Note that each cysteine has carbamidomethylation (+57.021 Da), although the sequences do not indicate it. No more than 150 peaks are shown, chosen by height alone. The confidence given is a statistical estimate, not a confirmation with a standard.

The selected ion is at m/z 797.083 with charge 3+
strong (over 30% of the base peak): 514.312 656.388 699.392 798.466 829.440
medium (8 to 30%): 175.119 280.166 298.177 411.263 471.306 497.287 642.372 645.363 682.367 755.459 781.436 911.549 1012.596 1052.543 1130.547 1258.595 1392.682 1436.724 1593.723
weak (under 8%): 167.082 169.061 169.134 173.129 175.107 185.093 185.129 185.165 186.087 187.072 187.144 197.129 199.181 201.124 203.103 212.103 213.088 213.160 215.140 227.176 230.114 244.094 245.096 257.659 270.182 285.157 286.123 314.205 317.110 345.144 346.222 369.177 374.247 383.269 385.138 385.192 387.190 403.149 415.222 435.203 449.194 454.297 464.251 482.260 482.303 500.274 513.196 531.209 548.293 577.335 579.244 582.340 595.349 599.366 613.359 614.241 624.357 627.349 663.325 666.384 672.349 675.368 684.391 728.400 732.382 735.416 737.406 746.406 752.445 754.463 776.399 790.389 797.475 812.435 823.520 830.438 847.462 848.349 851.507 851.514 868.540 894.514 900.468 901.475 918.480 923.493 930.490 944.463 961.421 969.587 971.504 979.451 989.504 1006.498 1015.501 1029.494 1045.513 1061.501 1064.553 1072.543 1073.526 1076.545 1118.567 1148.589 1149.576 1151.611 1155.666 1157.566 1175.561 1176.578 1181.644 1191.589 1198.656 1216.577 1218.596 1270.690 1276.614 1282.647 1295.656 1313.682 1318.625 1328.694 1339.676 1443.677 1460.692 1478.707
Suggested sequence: TTPSIIAYTQDGETLVGQPAK(+43.01)R 90%
Chemical formula: C103H169N29O36; Calculated mass: 2388.2285 Da; Bonds covered: 15 of 21; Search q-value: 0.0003
Peak annotations:
169.061  internal GE-H2O
173.129  internal SI-CO
175.107  a2
175.119  y1
185.093  b2-H2O
185.129  internal IA
185.165  internal LV-CO
186.087  internal GQ
187.072  internal GE
187.144  internal TL-CO
197.129  internal TL-H2O
199.181  internal II-CO
201.124  internal SI
203.103  b2
212.103  internal TQ-H2O
213.160  internal LV
215.140  internal TL
227.176  internal II
230.114  internal TQ
244.094  internal QD
257.659  y4++
270.182  internal LVG
280.166  internal PSI-H2O
285.157  internal VGQ
298.177  internal PSI
345.144  internal TQD
346.222  y2
369.177  b4-H2O
387.190  b4
403.149  internal DGET
411.263  internal PSII
482.260  b5-H2O
482.303  internal PSIIA
497.287  y4-NH3
500.274  b5
514.312  y4
595.349  b6-H2O
613.359  b6
642.372  y5
645.363  internal PSIIAY
666.384  b7-H2O
682.367  y6-NH3
684.391  b7
699.392  y6
781.436  y7-NH3
829.440  b8-H2O
830.438  b8-H2O isotope
847.462  b8
894.514  y8-NH3
911.549  y8
930.490  b9-H2O
1012.596  y9
1181.644  y11-NH3
1191.589  b11
1198.656  y11
1313.682  y12
1460.692  b14-H2O
1478.707  b14

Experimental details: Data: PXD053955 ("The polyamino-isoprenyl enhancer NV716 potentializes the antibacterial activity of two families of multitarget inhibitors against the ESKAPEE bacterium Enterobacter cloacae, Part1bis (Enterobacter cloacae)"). Sample from Enterobacter cloacae. Recorded for this sample: strain: ATCC 23355; material: cell lysate; extract: streptavidin enrichment of click-labelled proteins. Protease for the digest: trypsin. Mass spectrometer: Q Exactive Plus. Fragment peaks have been charge-reduced to 1+ wherever their charge could be determined.